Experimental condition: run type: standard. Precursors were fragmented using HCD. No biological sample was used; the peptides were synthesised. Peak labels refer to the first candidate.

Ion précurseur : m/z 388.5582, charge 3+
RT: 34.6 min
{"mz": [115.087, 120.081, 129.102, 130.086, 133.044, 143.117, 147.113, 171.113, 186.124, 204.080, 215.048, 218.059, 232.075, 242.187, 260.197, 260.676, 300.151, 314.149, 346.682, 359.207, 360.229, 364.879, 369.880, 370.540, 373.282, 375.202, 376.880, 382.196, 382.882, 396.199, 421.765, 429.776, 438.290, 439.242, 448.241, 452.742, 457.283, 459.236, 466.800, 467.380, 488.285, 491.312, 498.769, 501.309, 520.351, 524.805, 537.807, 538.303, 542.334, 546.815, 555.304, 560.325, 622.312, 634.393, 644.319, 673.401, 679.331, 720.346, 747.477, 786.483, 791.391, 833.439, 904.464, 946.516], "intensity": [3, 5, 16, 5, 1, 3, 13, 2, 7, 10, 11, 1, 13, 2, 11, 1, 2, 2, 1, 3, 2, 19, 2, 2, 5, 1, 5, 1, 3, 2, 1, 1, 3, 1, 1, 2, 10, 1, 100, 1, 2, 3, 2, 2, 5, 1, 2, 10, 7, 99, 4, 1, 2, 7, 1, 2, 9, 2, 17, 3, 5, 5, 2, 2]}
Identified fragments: 147.11: y1; 260.20: y2; 373.28: y3; 520.35: y4; 260.68: y4^2; 634.39: y5; 747.48: y6; 438.29: y7^2; 466.80: y8^2; 546.82: y9^2; 364.88: y9^3; 232.08: b2; 644.32: b6; 791.39: b7; 396.20: b7^2; 904.46: b8; 452.74: b8^2; 129.10: y1-H2O; 130.09: y1-NH3; 242.19: y2-H2O; 429.78: y7-NH3^2; 538.30: y9-NH3^2; 314.15: b6-NH3^2; 204.08: a2; 382.88: parent-NH3^3; 186.12: int GK; 218.06: int C[Carbamidomethyl]G; 375.20: int LNF; 459.24: int C[Carbamidomethyl]GKL; 488.29: int LNFI; 120.08: Imm-F; 133.04: Imm-C(cam)
Sequence: AC[Carbamidomethyl]GKLNFILK
Reliability: 99%
Chemical formula: C53H90N14O13S
Calculated monoisotopic mass: 1162.6533 Da
Bond coverage: 9 of 9
Precursor neutral mass: 1162.653 Da